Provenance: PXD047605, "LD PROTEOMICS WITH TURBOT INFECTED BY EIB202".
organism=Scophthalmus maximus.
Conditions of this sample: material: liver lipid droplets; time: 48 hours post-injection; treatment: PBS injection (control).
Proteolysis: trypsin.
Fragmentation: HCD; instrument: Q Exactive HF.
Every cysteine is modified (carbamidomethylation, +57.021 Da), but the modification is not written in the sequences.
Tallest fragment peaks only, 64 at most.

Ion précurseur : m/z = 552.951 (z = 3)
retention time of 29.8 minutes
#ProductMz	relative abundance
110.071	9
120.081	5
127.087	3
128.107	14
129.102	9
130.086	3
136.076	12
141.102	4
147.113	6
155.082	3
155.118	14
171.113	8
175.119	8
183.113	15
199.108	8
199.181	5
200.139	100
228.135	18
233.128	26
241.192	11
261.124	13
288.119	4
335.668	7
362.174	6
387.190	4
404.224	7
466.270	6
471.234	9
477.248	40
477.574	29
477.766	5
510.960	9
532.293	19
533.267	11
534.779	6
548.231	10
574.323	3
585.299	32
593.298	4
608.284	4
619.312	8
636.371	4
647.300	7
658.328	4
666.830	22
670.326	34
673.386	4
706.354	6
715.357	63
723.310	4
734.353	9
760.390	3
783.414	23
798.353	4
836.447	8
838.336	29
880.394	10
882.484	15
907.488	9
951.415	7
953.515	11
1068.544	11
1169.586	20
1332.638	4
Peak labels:
a2 200.14
y12²⁺ 715.36
y5 670.33
y10²⁺ 585.30
int. PY-CO 233.13
y6 783.41
y11²⁺ 666.83
y10 1169.59
b2 228.14
y7 882.48
int. PY 261.12
immonium Y 136.08
y8 953.52
y4 533.27
y9 1068.54
int. PYTDA 548.23
immonium H 110.07
int. AV 171.11
y1 175.12
int. PYTDAV 647.30
y5²⁺ 335.67
y3 404.22
int. PYT 362.17
y9²⁺ 534.78
y12-H2O²⁺ 706.35
int. TDAV 387.19
int. TDA 288.12
Sequences that fit: {"NLPYTDAVIHETQR": "99%"}
Calculated monoisotopic mass: 1655.8267 Da
Bond coverage: 11 of 13
Measured neutral mass: 1655.831 Da